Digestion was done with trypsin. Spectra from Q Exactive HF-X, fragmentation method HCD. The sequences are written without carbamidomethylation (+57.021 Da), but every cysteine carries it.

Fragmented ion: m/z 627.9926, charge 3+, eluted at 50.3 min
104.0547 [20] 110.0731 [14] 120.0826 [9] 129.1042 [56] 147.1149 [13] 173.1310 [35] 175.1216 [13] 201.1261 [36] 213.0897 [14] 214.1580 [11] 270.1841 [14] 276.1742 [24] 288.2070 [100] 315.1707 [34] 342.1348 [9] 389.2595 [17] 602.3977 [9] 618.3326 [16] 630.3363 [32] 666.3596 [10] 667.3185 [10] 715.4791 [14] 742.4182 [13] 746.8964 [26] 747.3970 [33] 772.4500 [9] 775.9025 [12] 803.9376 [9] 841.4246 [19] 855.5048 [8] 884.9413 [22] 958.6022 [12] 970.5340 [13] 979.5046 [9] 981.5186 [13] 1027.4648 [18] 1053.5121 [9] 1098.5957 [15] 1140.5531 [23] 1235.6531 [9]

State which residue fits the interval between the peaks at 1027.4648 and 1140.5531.
Spacing 113.0883 -> leucine or isoleucine (L/I), residue mass 113.0841.

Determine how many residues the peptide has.
Peptide length = 16 residues.

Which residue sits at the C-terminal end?
R, that is, arginine.

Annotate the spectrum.
288.2070 y2 | 201.1261 b2 | 173.1310 a2 | 315.1707 y5²⁺ | 1140.5531 b10 | 884.9413 y15²⁺ | 104.0547 imm(M) | 841.4246 y14²⁺ | 1027.4648 b9 | 618.3326 y10²⁺ | 1098.5957 y9 | 110.0731 imm(H) | 175.1216 y1 | 970.5340 y8 | 742.4182 y6 | 775.9025 y13²⁺ | 1235.6531 y10 | 342.1348 int. PED | 855.5048 y7

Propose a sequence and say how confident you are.
LSMSEVHQDLIPEDIR (prob. 99%)

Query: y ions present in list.
y1, y2, y5, y6, y7, y8, y9, y10, y13, y14 and y15.

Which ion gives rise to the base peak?
The identity of the m/z 288.2070 peak is y2: the last 2 residues (IR), charge 1+.

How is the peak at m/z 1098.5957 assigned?
m/z 1098.5957 is due to y9, that is, the last 9 residues (QDLIPEDIR), charge 1+.